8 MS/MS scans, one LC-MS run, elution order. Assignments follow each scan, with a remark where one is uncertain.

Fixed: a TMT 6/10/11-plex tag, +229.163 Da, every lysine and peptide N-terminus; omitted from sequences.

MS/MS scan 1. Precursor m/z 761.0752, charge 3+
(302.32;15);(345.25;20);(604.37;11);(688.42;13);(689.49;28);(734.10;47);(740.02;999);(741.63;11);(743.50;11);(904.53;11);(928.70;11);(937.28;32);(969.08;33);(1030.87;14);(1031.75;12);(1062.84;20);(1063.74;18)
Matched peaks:
345.25 b1
689.49 y10^2
969.08 y15^2
Putative IDs: {"N(+0.98)QVAM(+15.99)NPTNTVFDAKR": "outside chance"}

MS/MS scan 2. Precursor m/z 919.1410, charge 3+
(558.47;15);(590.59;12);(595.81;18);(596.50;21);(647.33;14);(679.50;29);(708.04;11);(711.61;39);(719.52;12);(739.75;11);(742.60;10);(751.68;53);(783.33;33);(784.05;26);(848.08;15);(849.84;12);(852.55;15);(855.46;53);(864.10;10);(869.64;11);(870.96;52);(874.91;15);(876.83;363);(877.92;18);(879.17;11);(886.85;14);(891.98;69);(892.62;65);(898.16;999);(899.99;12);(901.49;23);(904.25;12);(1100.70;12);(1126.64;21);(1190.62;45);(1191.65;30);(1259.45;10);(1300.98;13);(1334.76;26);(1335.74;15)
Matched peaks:
711.61 b10^2
783.33 b12^2
1190.62 y10
1191.65 y10 13C
1334.76 y12
1335.74 y12 13C
Putative IDs: {"TRMQAQAM(+31.99)LEGSPQLNM(+15.99)VGLFR": "outside chance", "TRM(+31.99)QAQAMLEGSPQLNM(+15.99)VGLFR": "outside chance"}

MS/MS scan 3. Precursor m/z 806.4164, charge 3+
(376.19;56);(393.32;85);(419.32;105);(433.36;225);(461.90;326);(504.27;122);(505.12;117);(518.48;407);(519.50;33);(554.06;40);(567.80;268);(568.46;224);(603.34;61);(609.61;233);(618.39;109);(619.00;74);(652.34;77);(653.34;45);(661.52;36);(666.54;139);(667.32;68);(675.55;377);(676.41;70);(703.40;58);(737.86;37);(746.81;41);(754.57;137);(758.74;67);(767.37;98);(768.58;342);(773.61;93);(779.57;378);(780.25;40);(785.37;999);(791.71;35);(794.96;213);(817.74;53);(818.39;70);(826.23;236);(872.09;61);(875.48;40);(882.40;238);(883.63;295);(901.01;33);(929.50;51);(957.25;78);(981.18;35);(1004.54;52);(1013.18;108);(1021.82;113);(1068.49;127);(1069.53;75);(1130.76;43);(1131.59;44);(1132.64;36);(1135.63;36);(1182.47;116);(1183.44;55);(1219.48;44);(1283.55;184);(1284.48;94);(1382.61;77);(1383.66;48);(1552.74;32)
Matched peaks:
376.19 y1
393.32 b1
567.80 b8^2
603.34 b3
609.61 b9-H2O^2
618.39 b9^2
652.34 y3
666.54 b10-H2O^2
675.55 b10^2
767.37 y4
768.58 b11^2
826.23 b12^2
882.40 y5
883.63 b13^2
1013.18 y15^2
1021.82 b15^2
1068.49 y6
1069.53 y6 13C
1182.47 y7
1183.44 y7 13C
1283.55 y8
1284.48 y8 13C
Putative IDs: {"YPIE(-18.01)HGIITNWDDM(+15.99)EK": "favoured"}

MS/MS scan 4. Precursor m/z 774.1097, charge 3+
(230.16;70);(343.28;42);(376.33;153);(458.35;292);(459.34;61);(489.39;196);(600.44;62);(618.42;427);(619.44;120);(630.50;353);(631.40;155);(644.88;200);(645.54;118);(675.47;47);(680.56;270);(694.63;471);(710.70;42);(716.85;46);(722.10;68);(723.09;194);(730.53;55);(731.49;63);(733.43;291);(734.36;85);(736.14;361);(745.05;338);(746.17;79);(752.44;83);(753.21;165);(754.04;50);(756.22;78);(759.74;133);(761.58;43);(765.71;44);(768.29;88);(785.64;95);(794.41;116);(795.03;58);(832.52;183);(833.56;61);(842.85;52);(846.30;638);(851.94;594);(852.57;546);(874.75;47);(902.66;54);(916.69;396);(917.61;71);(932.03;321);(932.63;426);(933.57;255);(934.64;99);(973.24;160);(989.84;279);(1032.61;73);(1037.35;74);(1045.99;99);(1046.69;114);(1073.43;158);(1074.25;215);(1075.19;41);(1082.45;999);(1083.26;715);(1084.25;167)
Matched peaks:
343.28 b1
376.33 y1
458.35 b2
459.34 b2 13C
489.39 y2
600.44 y3-H2O
618.42 y3
619.44 y3 13C
630.50 b4
631.40 b4 13C
644.88 b8^2
694.63 b9^2
733.43 y4
734.36 y4 13C
736.14 b10-H2O^2
745.05 b10^2
768.29 p-H2O^3
785.64 b11-H2O^2
794.41 b11^2
832.52 y5
833.56 y5 13C
846.30 y11^2
851.94 b12^2
916.69 b13^2
932.03 y13^2
933.57 y6
934.64 y6 13C
973.24 b14^2
989.84 y14^2
1032.61 y7
Putative IDs: {"IDGDKD(-18.01)GFVTVDELK": "probable"}

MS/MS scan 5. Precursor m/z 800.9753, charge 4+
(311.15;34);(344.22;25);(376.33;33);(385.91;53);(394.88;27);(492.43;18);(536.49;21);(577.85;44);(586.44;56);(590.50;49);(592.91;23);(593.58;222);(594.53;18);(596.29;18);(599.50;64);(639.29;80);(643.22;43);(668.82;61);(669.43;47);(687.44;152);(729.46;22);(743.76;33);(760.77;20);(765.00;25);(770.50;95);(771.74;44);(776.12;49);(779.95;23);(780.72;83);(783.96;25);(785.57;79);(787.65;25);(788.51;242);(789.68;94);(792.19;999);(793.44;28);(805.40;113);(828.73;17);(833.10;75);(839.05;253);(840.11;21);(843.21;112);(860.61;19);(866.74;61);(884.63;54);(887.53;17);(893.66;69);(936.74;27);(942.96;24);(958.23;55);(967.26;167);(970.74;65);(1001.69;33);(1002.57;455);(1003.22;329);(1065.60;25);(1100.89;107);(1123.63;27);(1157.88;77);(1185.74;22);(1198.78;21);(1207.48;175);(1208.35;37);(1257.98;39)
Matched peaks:
376.33 y1
586.44 y3
593.58 b7^2
669.43 y4-H2O
687.44 y4
770.50 y5-H2O
788.51 y5
789.68 y5 13C
792.19 y18^3
843.21 b12^2
887.53 y6
893.66 b13^2
967.26 b14^2
1001.69 y7
1002.57 b15^2
1100.89 b17^2 or y8
1185.74 b7
1207.48 b19^2
1257.98 b20^2
Putative IDs: {"VETGVLKPGM(+15.99)VVTFAPVNVTTE(-18.01)VK": "outside chance", "VETGVLKP(+15.99)GMVVTFAPVNVTTE(-18.01)VK": "outside chance", "VETGVLKPGM(+15.99)VVTFAPVNVTT(-18.01)EVK": "outside chance"}

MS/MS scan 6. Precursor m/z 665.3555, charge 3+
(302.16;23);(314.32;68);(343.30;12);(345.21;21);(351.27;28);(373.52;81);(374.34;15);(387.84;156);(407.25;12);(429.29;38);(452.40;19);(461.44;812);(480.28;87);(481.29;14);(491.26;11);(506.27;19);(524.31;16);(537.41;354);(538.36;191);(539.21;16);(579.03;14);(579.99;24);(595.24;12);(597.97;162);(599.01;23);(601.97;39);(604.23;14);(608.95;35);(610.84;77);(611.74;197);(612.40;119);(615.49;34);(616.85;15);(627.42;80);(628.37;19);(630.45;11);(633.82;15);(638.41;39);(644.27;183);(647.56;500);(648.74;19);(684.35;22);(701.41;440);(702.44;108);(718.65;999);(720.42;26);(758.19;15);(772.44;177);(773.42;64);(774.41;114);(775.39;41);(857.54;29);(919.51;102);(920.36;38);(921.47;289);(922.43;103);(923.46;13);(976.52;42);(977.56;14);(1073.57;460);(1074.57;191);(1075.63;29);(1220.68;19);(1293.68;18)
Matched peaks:
302.16 y3-NH3
314.32 b3^2
343.30 b1
351.27 y7^2
387.84 b4^2
461.44 b5^2
480.28 b2
481.29 b2 13C
537.41 y11^2
601.97 y12-H2O^2
610.84 y12^2
611.74 b8^2
627.42 b3
628.37 b3 13C
638.41 b9-H2O^2
647.56 b9^2
701.41 y7
702.44 y7 13C
772.44 y8
773.42 y8 13C
774.41 b4
775.39 b4 13C
919.51 y9
920.36 y9 13C
921.47 b5
922.43 b5 13C
976.52 y10
977.56 y10 13C
1073.57 y11
1074.57 y11 13C
1293.68 b9
Putative IDs: {"LHFFM(+15.99)PGFAPLTARGS": "probable"}

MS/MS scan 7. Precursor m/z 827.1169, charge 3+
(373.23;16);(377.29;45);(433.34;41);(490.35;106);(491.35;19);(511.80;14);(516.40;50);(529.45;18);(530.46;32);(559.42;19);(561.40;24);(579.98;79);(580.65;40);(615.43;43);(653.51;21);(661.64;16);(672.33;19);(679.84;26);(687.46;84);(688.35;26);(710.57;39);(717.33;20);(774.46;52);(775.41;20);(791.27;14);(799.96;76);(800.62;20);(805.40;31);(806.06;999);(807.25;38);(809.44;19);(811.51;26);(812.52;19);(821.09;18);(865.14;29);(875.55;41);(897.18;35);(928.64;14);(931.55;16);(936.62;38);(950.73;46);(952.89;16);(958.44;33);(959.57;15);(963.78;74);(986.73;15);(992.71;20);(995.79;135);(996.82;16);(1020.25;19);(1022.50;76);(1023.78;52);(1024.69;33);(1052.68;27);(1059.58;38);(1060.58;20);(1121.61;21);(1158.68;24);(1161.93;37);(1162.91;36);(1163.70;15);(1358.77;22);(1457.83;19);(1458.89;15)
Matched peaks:
377.29 b1
433.34 y2
490.35 b2
491.35 b2 13C
559.42 b3
561.40 y8^2
615.43 b9^2
679.84 b10^2
687.46 b4
688.35 b4 13C
774.46 y5
775.41 y5 13C
875.55 y6
897.18 y14^2
931.55 b6
950.73 b15^2
995.79 y16^2
1022.50 y7
1059.58 b7
1060.58 b7 13C
1121.61 y8
1158.68 b8
1358.77 b10
1457.83 b11
1458.89 b11 13C
Putative IDs: {"FLS(-18.01)QPFQVAEVFTGHM(+15.99)GK": "probable"}

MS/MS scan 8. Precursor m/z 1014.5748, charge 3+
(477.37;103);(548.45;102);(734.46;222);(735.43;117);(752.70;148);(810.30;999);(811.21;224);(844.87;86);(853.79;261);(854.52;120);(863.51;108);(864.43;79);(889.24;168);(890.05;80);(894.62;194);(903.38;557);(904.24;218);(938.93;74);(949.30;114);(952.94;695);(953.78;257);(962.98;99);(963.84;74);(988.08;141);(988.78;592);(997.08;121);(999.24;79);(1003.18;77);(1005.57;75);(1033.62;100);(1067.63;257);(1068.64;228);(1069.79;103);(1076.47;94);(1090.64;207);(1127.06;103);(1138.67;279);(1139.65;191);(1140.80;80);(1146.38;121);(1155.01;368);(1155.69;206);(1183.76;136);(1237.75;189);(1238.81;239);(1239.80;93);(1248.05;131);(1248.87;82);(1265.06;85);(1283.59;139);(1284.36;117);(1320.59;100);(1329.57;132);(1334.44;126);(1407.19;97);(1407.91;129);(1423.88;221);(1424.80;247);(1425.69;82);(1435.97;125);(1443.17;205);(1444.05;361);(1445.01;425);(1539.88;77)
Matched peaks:
477.37 y2
548.45 y3
734.46 y4
735.43 y4 13C
752.70 b9^2
810.30 b10^2
853.79 b11^2
863.51 y5
903.38 b12^2
952.94 b13^2
988.08 b14^2
1033.62 b7
1067.63 y7
1138.67 y8
1139.65 y8 13C
1155.01 b17^2
1237.75 y9
1238.81 b18-H2O^2
1248.05 b18^2
1265.06 y18^2
1283.59 b19^2
1423.88 y11
1424.80 y11 13C
Putative IDs: {"GVQYLNEIKDSVVAGFQ(+0.98)WATK": "probable"}

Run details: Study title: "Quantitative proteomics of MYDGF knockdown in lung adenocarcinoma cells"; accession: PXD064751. The biological source of the sample is Homo sapiens. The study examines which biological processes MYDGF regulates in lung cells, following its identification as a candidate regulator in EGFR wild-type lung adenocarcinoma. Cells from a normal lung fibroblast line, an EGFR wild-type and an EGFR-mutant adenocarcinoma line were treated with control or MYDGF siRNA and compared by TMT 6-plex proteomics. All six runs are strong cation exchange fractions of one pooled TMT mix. Enzyme used for proteolysis: trypsin. Fragment spectra were generated by CID and measured on Orbitrap Fusion Lumos. Expect fragment mass errors of up to 0.5 m/z.